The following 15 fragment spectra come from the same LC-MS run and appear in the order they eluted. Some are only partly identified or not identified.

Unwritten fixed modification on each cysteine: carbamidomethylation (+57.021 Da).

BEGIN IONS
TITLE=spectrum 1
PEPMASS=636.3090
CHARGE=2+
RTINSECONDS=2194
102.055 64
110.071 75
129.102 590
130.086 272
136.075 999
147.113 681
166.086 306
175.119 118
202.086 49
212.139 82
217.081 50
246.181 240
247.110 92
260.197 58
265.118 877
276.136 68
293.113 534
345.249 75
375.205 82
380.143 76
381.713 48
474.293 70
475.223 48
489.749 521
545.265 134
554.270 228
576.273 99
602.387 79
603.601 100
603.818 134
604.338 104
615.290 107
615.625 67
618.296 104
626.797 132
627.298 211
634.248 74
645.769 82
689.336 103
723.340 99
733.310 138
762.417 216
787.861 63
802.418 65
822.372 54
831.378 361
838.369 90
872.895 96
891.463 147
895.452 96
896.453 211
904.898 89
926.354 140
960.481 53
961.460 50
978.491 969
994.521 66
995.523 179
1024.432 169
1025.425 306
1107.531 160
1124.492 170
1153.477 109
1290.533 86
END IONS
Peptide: STGSHLHFETR
Conf.: 70%
Close rivals: nothing close
Measured neutral mass: 1270.603 Da
Explained peaks:
E immonium 102.055
H immonium 110.071
y1 175.119
precursor-H2O²⁺ 627.298
y5 689.336
y6 802.418

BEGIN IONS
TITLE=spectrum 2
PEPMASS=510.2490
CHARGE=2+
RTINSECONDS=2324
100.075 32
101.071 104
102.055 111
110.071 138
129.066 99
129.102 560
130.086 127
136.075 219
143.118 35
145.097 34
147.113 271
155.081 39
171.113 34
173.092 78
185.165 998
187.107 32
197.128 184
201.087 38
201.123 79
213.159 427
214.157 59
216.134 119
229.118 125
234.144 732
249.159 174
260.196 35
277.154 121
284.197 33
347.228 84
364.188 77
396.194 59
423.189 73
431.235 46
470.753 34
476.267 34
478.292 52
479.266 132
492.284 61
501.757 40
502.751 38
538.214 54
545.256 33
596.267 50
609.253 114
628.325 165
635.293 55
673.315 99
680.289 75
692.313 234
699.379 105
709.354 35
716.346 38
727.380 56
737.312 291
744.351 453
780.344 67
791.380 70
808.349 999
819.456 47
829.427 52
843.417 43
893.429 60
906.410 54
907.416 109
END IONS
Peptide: LDVGGM[+15.9949]GQAR
Conf.: 90%
Close rivals: nothing close
Measured neutral mass: 1018.483 Da
Explained peaks:
Q immonium 101.071
a2 201.123
b2 229.118
y8²⁺ 396.194
y4 431.235
y6 635.293
y7 692.313
y8-CH4SO 727.380
y8 791.380
y9 906.410
Likely interfering peptide: LVAGAADM[+15.9949]EK/2 at m/z 510.75, with y1 147.113, b2 213.159, b3 284.197, y3 423.189, y4 538.214, y5 609.253, y6 680.289, y7 737.312, y8 808.349, y9 907.416

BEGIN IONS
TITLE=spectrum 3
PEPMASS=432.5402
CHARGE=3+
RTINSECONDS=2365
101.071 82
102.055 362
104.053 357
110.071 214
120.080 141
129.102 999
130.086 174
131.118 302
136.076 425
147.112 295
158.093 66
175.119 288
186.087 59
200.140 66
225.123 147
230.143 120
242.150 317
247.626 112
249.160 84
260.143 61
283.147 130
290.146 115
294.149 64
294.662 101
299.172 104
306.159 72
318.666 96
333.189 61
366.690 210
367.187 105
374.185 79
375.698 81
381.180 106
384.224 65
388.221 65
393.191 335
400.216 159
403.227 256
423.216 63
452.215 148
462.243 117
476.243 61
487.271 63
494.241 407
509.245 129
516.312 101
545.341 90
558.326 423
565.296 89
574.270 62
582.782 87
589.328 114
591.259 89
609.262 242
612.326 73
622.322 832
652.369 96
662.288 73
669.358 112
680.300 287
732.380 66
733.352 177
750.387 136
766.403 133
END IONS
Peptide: MKNIEADTSMR
Conf.: 99%
Close rivals: nothing close
Measured neutral mass: 1294.599 Da
Explained peaks:
E immonium 102.055
M immonium 104.053
y1-NH3 158.093
y1 175.119
y4²⁺ 247.626
b2 260.143
y2 306.159
b3 374.185
y3 393.191
b8²⁺ 452.215
b4 487.271
y4 494.241
y10-NH3²⁺ 574.270
y10²⁺ 582.782
y5-H2O 591.259
y5 609.262
y6-H2O 662.288
y6 680.300

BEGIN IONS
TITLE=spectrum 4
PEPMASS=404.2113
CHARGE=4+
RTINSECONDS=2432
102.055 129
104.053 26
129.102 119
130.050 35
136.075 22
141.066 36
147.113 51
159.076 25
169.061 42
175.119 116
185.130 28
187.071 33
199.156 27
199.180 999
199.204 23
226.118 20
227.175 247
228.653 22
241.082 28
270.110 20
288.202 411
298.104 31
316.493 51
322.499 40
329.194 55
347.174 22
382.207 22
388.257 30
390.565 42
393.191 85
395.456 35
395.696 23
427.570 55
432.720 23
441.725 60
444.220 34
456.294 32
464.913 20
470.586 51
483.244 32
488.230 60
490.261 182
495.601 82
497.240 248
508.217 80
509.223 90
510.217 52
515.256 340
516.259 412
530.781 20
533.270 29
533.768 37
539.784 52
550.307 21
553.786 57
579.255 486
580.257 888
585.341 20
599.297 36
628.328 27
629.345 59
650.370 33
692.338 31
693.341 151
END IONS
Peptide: EGEEGKRPQLSDLR
Conf.: 90%
Close rivals: nothing close
Measured neutral mass: 1612.816 Da
Explained peaks:
a1 102.055
a2 159.076
b2-H2O 169.061
y1 175.119
b2 187.071
y2 288.202
b3-H2O 298.104
y10³⁺ 390.565
y4 490.261
y13³⁺ 495.601
b9-H2O²⁺ 497.240
b10-H2O²⁺ 553.786
y10²⁺ 585.341
Likely interfering peptide: LIADAM[+15.9949]R/2 at m/z 403.22, with b2 227.175, y3 393.191, y4 508.217, y5 579.255, y6 692.338

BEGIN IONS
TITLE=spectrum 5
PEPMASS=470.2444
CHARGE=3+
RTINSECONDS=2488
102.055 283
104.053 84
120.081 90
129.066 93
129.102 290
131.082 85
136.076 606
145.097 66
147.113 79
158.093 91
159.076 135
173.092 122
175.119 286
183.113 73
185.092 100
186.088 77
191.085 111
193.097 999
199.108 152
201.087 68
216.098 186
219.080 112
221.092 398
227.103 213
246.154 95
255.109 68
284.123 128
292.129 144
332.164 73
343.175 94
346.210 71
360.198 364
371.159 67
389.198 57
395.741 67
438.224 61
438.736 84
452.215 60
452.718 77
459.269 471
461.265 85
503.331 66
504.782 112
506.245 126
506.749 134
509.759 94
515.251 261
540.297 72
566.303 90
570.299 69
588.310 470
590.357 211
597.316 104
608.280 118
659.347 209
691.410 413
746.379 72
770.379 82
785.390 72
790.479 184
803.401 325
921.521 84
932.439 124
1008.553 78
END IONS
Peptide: TVAVYSEADRAAR
Conf.: 90%
Close rivals: nothing close
Species: Parabacteroides distasonis
Measured neutral mass: 1407.711 Da
Explained peaks:
E immonium 102.055
Y immonium 136.076
y1-NH3 158.093
y1 175.119
b2-H2O 183.113
y2 246.154
y8²⁺ 438.224
y5-H2O 570.299
y5 588.310
y6 659.347
y7-H2O 770.379
b8-H2O 803.401

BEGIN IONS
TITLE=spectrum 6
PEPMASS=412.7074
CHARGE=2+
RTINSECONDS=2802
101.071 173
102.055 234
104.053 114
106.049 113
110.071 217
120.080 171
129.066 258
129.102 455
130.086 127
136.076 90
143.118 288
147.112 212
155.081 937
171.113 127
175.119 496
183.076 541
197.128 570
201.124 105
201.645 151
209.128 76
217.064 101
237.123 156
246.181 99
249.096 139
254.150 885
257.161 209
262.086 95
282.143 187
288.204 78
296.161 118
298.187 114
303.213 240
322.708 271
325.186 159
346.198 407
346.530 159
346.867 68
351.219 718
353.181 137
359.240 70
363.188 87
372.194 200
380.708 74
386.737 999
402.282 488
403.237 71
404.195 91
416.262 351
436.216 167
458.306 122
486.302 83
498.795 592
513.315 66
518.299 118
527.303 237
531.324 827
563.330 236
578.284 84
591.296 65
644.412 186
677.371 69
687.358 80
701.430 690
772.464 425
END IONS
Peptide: M[+15.9949]NFGALR
Conf.: 90%
Close rivals: nothing close
Measured neutral mass: 823.400 Da
Explained peaks:
M immonium 104.053
F immonium 120.080
y1 175.119
b2 262.086
y2 288.204
y3 359.240
precursor-CH4SO²⁺ 380.708
precursor-NH3²⁺ 404.195
y4 416.262
y5 563.330
y6 677.371

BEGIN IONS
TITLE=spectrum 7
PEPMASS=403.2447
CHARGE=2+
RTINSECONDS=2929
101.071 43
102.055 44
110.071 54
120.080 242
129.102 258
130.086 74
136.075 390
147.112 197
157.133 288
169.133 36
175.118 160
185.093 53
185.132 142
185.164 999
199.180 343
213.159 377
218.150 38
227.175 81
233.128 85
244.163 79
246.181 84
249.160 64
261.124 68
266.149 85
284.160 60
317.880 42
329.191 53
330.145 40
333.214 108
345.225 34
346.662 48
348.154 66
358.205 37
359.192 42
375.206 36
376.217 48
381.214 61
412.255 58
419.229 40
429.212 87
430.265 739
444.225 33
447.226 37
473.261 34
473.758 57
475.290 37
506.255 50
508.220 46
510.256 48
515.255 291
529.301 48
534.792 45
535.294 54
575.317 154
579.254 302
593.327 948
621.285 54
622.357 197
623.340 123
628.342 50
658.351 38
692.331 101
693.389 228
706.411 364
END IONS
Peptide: VLYPSVK
Conf.: 99%
Close rivals: nothing close
Measured neutral mass: 804.475 Da
Explained peaks:
y1-H2O 129.102
y1-NH3 130.086
Y immonium 136.075
y1 147.112
int(PS) 185.093
a2 185.164
b2 213.159
int(YP-CO) 233.128
y2 246.181
int(YP) 261.124
int(PSV-H2O) 266.149
int(PSV) 284.160
int(YPS-H2O) 330.145
y3 333.214
int(YPS) 348.154
y4-H2O 412.255
y4 430.265
int(YPSV) 447.226
y5-H2O 575.317
y5 593.327
y6 706.411

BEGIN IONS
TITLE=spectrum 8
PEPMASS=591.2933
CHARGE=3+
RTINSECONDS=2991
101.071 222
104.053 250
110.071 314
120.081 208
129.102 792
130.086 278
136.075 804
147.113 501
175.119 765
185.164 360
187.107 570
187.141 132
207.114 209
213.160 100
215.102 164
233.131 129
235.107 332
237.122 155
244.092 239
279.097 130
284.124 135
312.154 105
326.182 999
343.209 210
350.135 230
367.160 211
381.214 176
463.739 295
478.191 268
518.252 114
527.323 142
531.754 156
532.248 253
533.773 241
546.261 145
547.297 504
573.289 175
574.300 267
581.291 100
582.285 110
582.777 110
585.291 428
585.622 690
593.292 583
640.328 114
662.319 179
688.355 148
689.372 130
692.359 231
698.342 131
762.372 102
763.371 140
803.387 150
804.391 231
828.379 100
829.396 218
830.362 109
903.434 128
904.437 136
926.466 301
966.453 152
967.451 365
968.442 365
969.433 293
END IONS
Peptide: QSKEEIMPHVPDAYK
Conf.: 90%
Close rivals: nothing close
Measured neutral mass: 1770.858 Da
Explained peaks:
a1 101.071
M immonium 104.053
H immonium 110.071
y1-H2O 129.102
y1-NH3 130.086
Y immonium 136.075
y1 147.113
int(AY-CO) 207.114
int(AY) 235.107
b4²⁺ 237.122
int(PDA) 284.124
int(VPD) 312.154
b3-H2O 326.182
int(DAY) 350.135
y3 381.214
y8²⁺ 463.739
b9-H2O²⁺ 531.754
b9-NH3²⁺ 532.248
b10-H2O²⁺ 581.291
precursor-H2O³⁺ 585.291
precursor-NH3³⁺ 585.622
y5 593.292
y6 692.359
y8 926.466

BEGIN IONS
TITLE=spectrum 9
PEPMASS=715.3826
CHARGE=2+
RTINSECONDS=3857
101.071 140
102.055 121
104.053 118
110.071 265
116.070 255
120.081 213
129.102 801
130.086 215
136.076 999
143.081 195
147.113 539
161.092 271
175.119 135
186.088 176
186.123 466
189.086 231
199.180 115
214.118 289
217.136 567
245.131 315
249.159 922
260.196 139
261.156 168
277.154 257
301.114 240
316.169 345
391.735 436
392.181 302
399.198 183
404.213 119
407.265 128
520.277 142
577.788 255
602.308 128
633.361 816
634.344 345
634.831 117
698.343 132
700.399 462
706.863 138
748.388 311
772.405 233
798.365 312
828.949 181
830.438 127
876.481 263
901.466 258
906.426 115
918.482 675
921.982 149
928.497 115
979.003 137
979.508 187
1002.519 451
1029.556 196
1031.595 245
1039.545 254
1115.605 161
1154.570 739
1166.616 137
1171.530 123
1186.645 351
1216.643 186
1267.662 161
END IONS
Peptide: NVGQIPLFYNHK
Conf.: 90%
Close rivals: nothing close
Measured neutral mass: 1428.751 Da
Explained peaks:
Q immonium 101.071
H immonium 110.071
F immonium 120.081
y1-H2O 129.102
y1-NH3 130.086
Y immonium 136.076
y1 147.113
a2 186.123
b2 214.118
b4 399.198
precursor-NH3²⁺ 706.863
y7 918.482
y10 1216.643
Likely interfering peptide: YIDYKDPEFLK/2 at m/z 715.86, with y2 260.196, b2 277.154, b3 392.181, y3 407.265, y5 633.361, y6 748.388, b6 798.365, y7 876.481, y8 1039.545, y9 1154.570, b9 1171.530, y10 1267.662

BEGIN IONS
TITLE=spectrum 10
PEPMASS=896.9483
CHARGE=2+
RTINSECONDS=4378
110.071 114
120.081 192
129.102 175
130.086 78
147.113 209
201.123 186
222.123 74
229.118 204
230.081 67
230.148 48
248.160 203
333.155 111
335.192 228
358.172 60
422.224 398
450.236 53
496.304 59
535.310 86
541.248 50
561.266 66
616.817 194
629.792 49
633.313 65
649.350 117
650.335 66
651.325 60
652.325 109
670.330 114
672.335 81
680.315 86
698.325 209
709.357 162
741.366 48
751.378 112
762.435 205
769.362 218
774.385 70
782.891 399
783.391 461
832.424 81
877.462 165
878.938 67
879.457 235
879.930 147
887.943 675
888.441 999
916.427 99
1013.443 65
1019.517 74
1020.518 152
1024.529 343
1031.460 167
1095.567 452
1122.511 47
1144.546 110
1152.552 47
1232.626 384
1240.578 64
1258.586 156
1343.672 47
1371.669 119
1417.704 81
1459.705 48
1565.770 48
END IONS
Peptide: EVFGQHAFDLNISSTK
Conf.: 99%
Close rivals: nothing close
Measured neutral mass: 1791.882 Da
Explained peaks:
H immonium 110.071
F immonium 120.081
y1-H2O 129.102
y1-NH3 130.086
y1 147.113
a2 201.123
b2 229.118
y2-H2O 230.148
y2 248.160
int(FGQ) 333.155
y3 335.192
b3-H2O 358.172
y4 422.224
y5 535.310
b5 561.266
y11²⁺ 616.817
b11²⁺ 629.792
y6 649.350
a6 670.330
y12-NH3²⁺ 672.335
b6-H2O 680.315
b6 698.325
y13²⁺ 709.357
a7 741.366
y7 762.435
b7 769.362
y14-NH3²⁺ 774.385
y14²⁺ 782.891
y14²⁺ M+1 783.391
y15²⁺ 832.424
y8 877.462
precursor-H2O²⁺ 887.943
precursor-NH3²⁺ 888.441
b8 916.427
b9-H2O 1013.443
y9 1024.529
b9 1031.460
y10 1095.567
b10 1144.546
y11 1232.626
b11-H2O 1240.578
b11 1258.586
a12 1343.672
b12 1371.669
y13 1417.704

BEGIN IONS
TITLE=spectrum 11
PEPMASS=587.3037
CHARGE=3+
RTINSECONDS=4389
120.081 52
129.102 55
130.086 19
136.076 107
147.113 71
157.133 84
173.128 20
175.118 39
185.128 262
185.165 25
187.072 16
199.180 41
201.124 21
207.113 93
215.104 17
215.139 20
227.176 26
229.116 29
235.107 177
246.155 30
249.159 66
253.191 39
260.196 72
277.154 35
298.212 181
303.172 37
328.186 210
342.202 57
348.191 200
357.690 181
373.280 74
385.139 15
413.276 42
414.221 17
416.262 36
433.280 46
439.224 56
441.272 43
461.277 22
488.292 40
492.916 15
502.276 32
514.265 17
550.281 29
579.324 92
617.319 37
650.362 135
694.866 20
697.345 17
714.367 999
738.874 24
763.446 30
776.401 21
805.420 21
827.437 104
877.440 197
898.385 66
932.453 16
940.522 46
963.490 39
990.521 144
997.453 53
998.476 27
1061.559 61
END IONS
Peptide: [-17.0265]-QGDTVNKGDVIAYIQR
Conf.: 90%
Close rivals: nothing close
Measured neutral mass: 1758.889 Da
Explained peaks:
Y immonium 136.076
y1 175.118
y2 303.172
b4 385.139
y3 416.262
y4 579.324
y5 650.362
y6 763.446
b9 898.385
b10 997.453
Likely interfering peptide: IALYPELEAR/2 at m/z 587.83, with b2 185.128, y2 246.155, b3 298.212, b4 461.277, y7 877.440, y8 990.521, y9 1061.559

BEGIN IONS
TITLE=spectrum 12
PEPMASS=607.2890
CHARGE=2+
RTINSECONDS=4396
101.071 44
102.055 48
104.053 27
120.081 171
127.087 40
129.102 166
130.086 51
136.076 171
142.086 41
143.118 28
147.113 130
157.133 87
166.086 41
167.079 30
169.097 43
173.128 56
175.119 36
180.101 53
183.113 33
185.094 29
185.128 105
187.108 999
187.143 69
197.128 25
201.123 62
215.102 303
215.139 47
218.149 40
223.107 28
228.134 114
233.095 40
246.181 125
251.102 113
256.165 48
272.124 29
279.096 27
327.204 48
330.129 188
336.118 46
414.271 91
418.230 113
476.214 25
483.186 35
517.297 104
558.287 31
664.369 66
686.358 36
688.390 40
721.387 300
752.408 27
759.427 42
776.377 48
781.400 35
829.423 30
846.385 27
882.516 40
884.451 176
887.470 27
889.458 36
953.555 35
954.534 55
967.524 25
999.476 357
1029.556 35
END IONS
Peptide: DVDYGFVGDVK
Conf.: 99%
Close rivals: nothing close
Measured neutral mass: 1212.563 Da
Explained peaks:
F immonium 120.081
y1-H2O 129.102
y1-NH3 130.086
Y immonium 136.076
y1 147.113
a2 187.108
b2 215.102
y2 246.181
int(DY-CO) 251.102
int(VGD) 272.124
int(DY) 279.096
b3 330.129
int(DYG) 336.118
y4 418.230
int(DYGF) 483.186
y5 517.297
y6 664.369
y7 721.387
y8 884.451
y9 999.476

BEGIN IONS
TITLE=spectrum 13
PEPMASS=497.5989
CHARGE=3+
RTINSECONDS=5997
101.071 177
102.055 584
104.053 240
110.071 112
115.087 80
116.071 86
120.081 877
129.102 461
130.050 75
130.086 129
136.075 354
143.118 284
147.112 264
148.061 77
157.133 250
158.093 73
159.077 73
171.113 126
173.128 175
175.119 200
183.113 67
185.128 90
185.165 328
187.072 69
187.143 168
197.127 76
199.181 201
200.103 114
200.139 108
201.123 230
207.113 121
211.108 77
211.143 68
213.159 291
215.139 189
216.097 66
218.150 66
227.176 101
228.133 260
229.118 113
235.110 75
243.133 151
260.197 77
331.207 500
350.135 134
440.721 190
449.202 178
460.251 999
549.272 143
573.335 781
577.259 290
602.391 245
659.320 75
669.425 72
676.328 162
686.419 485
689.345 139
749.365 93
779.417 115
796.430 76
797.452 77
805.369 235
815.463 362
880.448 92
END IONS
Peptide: VQSDFVELLEGVR
Conf.: 99%
Close rivals: nothing close
Species: Bacteroides intestinalis
Measured neutral mass: 1489.775 Da
Explained peaks:
Q immonium 101.071
E immonium 102.055
F immonium 120.081
y1-NH3 158.093
int(EG-CO) 159.077
y1 175.119
int(EG) 187.072
int(LL-CO) 199.181
a2 200.139
int(VE-CO) 201.123
b2-NH3 211.108
int(EL-CO) 215.139
int(QS) 216.097
int(LL) 227.176
b2 228.133
int(VE) 229.118
int(EL) 243.133
y3 331.207
int(SDF) 350.135
int(SDFV) 449.202
y4 460.251
y5 573.335
b5 577.259
b6 676.328
y6 686.419
y7-H2O 797.452
b7 805.369
y7 815.463

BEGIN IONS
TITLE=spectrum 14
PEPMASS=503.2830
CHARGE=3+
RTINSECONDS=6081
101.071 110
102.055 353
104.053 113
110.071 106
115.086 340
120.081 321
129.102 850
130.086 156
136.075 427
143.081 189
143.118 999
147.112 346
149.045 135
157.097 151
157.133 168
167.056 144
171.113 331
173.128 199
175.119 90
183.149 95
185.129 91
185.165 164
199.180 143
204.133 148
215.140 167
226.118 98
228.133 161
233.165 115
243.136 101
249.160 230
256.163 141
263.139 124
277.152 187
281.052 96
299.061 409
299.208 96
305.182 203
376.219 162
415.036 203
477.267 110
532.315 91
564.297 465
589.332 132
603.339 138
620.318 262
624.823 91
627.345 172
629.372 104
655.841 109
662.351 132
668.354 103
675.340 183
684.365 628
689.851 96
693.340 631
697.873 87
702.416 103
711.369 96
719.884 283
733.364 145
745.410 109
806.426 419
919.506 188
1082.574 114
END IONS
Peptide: GLGVVYLLESTATGK
Conf.: 99%
Close rivals: nothing close
Species: Bacteroides intestinalis
Measured neutral mass: 1506.827 Da
Explained peaks:
E immonium 102.055
y1-H2O 129.102
y1-NH3 130.086
Y immonium 136.075
a2 143.118
y1 147.112
b2 171.113
y2 204.133
b3 228.133
int(GVV) 256.163
y3 305.182
y4 376.219
y5 477.267
y6 564.297
b6 589.332
y7 693.340
b7 702.416
y8 806.426
y9 919.506
y10 1082.574

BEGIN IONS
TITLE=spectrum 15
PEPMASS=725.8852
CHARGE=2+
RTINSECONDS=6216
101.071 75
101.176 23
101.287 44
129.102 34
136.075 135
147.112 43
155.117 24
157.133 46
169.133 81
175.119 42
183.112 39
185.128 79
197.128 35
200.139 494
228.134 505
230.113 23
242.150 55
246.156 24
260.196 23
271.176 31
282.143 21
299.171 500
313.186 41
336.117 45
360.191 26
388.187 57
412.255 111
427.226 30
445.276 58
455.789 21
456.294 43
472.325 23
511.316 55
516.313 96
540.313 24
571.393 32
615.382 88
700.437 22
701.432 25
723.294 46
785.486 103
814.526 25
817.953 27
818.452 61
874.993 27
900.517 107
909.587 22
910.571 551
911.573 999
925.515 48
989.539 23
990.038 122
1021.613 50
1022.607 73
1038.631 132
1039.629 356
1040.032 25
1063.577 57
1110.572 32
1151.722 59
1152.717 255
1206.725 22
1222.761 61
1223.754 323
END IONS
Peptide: [-17.0265]-QYIYDGLVAGQIK
Conf.: 90%
Close rivals: nothing close
Measured neutral mass: 1449.756 Da
Explained peaks:
Q immonium 101.071
y1-H2O 129.102
Y immonium 136.075
y1 147.112
y2 260.196
a3 360.191
b3 388.187
y4 445.276
y5 516.313
y6 615.382
b6 723.294
y8 785.486
y9 900.517
y10 1063.577
Likely interfering peptide: NIALQPLEVIIAR/2 at m/z 725.44, with y1 175.119, b2 228.134, y2 246.156, b3 299.171, b4 412.255, y4 472.325, b5 540.313, y5 571.393, y6 700.437, y8 910.571, y9 1038.631

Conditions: Protease: trypsin. Data were collected with HCD fragmentation on Orbitrap Exploris 480.